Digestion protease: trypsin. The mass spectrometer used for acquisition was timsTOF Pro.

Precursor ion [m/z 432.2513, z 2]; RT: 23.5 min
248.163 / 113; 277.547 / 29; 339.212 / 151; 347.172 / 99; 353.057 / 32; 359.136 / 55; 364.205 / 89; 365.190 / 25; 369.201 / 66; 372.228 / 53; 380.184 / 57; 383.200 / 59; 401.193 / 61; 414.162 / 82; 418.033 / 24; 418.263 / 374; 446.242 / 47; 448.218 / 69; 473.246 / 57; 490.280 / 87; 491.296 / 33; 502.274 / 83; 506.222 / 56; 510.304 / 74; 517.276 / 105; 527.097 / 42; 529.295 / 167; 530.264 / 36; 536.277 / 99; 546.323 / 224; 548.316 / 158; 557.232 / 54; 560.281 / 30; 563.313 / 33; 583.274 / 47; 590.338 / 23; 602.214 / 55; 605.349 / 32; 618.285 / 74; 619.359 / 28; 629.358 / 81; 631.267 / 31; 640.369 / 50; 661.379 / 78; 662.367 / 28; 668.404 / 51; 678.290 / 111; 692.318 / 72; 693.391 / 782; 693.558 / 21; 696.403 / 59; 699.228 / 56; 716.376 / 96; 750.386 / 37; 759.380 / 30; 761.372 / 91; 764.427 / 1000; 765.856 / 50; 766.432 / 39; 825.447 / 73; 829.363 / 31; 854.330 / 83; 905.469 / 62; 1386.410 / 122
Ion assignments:
248.163  y2
418.263  y4
546.323  y5
693.391  y6
764.427  y7
446.242  b4
517.276  b5
529.295  y5-17
347.172  internal AFQ
Putative IDs:
1. VAFQAVTK	firm
Modified residues: none | Formula: C40H66N10O11 | Calculated monoisotopic mass: 862.4913 Da | Matched intensity: 47% | Cleavages seen: 6 of 7 | Measured neutral mass: 862.488 Da | Residues the ladder does not order: T7-K8